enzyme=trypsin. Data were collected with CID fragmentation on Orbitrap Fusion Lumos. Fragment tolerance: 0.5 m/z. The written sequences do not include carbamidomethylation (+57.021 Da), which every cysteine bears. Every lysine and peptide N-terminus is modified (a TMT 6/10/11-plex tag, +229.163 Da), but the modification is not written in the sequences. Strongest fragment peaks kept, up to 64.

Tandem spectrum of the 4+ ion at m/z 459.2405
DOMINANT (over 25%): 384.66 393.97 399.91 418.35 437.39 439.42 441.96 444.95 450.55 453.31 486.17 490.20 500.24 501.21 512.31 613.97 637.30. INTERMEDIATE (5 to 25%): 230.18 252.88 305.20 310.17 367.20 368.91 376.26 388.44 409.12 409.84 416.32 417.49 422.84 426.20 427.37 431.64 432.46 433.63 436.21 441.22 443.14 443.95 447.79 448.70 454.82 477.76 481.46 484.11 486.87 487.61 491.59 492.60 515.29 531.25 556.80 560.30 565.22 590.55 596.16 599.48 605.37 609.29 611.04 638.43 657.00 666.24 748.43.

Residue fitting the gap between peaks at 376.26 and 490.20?
The residue matching the gap of 113.94 is asparagine (N), residue mass 114.04.

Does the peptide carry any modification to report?
Modifications to report: none.

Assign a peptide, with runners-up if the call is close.
HHDQDHPTFNK
ID confidence: 99%

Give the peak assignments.
y1 at 376.26, y2 at 490.20, y3 at 637.30, y5^2 at 418.35, b1 at 367.20, b5^2 at 431.64, b6^2 at 500.24, b8^2 or y8-H2O^2 at 599.48, precursor-H2O^4 at 454.82, y3 iso1 at 638.43